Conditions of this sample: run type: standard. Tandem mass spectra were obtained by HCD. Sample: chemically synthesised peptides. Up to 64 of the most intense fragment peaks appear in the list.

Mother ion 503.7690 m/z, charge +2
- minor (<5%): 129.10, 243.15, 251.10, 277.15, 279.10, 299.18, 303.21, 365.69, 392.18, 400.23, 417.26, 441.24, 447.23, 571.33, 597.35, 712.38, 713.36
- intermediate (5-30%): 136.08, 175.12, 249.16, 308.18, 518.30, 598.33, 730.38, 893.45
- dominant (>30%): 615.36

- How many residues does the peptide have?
  8 amino acid residues.

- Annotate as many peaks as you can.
  136.08 -> immonium Y, 175.12 -> y1+, 243.15 -> internal-NK, 249.16 -> a2+, 251.10 -> internal-YD-CO, 277.15 -> b2+, 279.10 -> internal-YD, 299.18 -> y5-H2O++, 303.21 -> y2+, 308.18 -> y5++, 365.69 -> y6++, 392.18 -> b3+, 400.23 -> y3-NH3+, 417.26 -> y3+, 441.24 -> internal-PTNK, 447.23 -> y7++, 518.30 -> y4+, 597.35 -> y5-H2O+, 598.33 -> y5-NH3+, 615.36 -> y5+, 712.38 -> y6-H2O+, 713.36 -> y6-NH3+, 730.38 -> y6+, 893.45 -> y7+

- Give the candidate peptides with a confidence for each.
  - IYDPTNKR: 99%

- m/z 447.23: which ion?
  At m/z 447.23 the ion is y7++, which denotes the last 7 residues (YDPTNKR), charge 2+.

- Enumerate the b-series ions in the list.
  b2 and b3.

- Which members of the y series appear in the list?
  y1, y2, y3, y4, y5, y6 and y7.

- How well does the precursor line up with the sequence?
  The calculated m/z is 503.7694, so the error is -0.9 ppm.